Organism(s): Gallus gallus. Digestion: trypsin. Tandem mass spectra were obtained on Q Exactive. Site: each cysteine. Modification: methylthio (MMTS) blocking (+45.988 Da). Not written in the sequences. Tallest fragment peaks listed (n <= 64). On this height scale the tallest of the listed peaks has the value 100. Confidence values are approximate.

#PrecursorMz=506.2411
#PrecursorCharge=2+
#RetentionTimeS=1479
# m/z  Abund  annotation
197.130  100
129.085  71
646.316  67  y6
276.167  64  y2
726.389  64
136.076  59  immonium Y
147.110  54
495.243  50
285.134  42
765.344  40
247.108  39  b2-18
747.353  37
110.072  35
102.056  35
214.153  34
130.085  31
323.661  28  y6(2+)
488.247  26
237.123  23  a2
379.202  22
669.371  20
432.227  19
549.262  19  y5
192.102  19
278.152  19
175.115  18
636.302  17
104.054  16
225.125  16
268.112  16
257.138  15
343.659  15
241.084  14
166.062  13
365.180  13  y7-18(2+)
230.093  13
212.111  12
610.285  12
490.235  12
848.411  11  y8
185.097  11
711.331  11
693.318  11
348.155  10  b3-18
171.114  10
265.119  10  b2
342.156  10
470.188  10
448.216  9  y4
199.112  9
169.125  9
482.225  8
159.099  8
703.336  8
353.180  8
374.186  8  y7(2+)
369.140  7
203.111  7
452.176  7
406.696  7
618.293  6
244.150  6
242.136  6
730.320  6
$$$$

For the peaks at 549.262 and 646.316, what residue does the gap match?
The gap comes to 97.054. The residue that fits is proline (P), residue mass 97.053.

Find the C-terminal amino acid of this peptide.
That is arginine (R).

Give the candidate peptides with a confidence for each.
YTTPTGDTR (0.99)

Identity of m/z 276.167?
That's y2 at m/z 276.167, in other words the last 2 residues (TR), charge 1+.

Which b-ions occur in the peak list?
b2.

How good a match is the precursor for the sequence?
The calculated m/z is 506.2407, so the error is +0.7 ppm.